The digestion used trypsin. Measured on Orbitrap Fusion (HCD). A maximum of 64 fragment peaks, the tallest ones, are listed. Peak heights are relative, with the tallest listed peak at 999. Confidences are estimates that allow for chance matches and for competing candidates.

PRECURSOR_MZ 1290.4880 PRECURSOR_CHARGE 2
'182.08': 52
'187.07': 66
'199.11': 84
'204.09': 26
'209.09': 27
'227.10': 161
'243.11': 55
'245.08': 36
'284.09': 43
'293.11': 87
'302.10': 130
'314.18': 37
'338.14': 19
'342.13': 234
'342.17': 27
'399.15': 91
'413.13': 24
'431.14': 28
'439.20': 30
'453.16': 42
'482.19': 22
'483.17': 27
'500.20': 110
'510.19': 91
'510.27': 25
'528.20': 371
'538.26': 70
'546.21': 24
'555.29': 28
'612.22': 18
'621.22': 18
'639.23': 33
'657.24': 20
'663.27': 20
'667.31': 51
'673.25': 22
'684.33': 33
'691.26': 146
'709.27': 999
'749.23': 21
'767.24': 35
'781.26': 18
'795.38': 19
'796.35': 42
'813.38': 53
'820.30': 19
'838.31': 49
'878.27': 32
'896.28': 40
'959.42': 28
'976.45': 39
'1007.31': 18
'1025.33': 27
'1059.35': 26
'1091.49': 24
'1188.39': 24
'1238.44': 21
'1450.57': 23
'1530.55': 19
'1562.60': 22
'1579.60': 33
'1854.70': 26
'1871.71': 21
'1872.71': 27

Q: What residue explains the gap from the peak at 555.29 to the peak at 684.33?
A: Between the peaks lies a gap of 129.04, matching glutamate (E), for which the residue mass is 129.04.

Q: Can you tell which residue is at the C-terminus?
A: Tyrosine, Y.

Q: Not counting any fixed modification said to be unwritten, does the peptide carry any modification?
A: No modification to report.

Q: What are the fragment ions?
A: 182.08 is y_1; 187.07 is internal-GE; 199.11 is internal-EP-28; 209.09 is internal-EP-18; 227.10 is internal-EP; 243.11 is b_3; 245.08 is internal-DE; 284.09 is internal-EDG-18; 293.11 is y_2-18; 302.10 is internal-EDG; 342.13 is internal-PED; 399.15 is internal-PEDG; 431.14 is internal-EDGE; 439.20 is b_6-17; 483.17 is y_4; 528.20 is internal-PEDGE; 538.26 is b_7-17; 555.29 is b_7; 612.22 is y_5; 667.31 is b_8-17; 684.33 is b_8; 691.26 is y_6-18; 709.27 is y_6; 796.35 is b_9-17; 813.38 is b_9; 820.30 is y_7-18; 838.31 is y_7; 959.42 is b_10-17; 976.45 is b_10; 1450.57 is b_14; 1579.60 is b_15; 1854.70 is b_17-17; 1871.71 is b_17; 1872.71 is b_17 isotope

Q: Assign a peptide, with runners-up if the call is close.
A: AGNVGGVEEYDEDDEYEPEDGEY
Match confidence: 99%

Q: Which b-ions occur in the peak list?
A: b3, b7, b8, b9, b10, b14, b15 and b17.

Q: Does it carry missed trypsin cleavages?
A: No missed sites.

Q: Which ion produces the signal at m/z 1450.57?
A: You are looking at b_14 at m/z 1450.57, which corresponds to the first 14 residues (AGNVGGVEEYDEDD), charge 1+.